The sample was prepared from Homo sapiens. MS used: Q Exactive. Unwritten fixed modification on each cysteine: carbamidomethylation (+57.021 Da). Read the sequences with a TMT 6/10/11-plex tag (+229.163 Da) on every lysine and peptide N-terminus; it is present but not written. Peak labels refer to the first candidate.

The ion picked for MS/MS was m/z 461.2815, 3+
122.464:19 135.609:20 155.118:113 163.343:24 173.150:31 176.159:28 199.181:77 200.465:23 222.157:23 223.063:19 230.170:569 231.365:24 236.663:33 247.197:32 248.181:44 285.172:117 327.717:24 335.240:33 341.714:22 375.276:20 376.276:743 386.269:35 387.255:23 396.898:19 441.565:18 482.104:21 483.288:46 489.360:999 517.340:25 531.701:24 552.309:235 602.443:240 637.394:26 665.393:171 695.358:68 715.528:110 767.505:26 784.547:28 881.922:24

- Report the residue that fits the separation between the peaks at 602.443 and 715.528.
  The gap is 113.085, which matches leucine or isoleucine (L/I), residue mass 113.084.

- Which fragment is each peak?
  376.276 y1 +K; 489.360 y2 +L; 602.443 y3 +I; 715.528 y4 +L; 386.269 b1 +R; 784.547 y5-H3PO4; 483.288 b2-NH3; 285.172 b3-H3PO4++; 341.714 b4-H3PO4++; 230.170 whole tag

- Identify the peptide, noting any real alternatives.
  {"RNS(ph)LILK": "high"}